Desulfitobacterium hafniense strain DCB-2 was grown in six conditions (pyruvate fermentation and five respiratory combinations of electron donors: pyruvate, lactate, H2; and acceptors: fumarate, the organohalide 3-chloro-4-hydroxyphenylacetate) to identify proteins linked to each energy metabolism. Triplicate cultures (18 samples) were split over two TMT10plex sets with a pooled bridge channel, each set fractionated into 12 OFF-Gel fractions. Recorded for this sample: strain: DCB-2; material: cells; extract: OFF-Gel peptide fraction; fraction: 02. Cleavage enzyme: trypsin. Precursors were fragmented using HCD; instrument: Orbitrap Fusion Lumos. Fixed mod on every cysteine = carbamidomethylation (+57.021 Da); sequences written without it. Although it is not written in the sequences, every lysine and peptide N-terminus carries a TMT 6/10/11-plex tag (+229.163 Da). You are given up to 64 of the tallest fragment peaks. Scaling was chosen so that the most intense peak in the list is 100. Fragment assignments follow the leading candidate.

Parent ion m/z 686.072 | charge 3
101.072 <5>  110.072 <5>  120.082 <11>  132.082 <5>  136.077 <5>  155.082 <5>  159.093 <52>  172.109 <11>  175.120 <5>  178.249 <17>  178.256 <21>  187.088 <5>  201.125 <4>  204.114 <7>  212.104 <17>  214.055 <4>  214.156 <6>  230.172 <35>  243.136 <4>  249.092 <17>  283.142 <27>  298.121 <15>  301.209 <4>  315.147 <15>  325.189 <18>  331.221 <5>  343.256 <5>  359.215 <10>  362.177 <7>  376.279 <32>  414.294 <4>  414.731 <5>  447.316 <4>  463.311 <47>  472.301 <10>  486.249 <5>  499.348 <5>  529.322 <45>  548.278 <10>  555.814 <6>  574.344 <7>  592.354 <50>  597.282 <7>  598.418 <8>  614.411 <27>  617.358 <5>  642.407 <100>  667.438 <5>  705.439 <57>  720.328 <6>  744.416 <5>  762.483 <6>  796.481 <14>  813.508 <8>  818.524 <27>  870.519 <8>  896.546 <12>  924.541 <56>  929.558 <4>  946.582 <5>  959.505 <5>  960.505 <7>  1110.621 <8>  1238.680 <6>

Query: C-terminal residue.
Lysine, i.e. K.

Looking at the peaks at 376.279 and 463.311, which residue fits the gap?
The distance between the peaks is 87.032, which fits the residue mass of serine (S), 87.032.

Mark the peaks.
- y(1) +K, 376.279
- y(2) +S, 463.311
- y(3) +E, 592.354
- y(4) +I, 705.439
- y(5) +I, 818.524
- y(6) +Q, 946.582
- b(1) +E, 359.215
- b(2) +L, 472.301
- b(3) +G, 529.322
- b(4) +L, 642.407
- b(6) +PG, 796.481
- b(7) +Q, 924.541
- b(8) +W, 1110.621
- b(9) +Q, 1238.680
- y(3)-18, 574.344
- y(6)-17, 929.558
- a(1), 331.221
- a(4), 614.411
- a(7), 896.546
- internal-PG, 155.082
- internal-IE, 243.136
- internal-PGQ, 283.142
- internal-QW, 315.147
- internal-GLPG, 325.189
- internal-PGQWQ, 597.282
- Q immonium, 101.072
- W immonium, 159.093
- whole tag, 230.172

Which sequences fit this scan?
1. ELGLPGQWQIIESK (confidence 99%)

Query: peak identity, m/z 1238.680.
The peak at m/z 1238.680 is the ion b(9), which here means the first 9 residues (ELGLPGQWQ), charge 1+.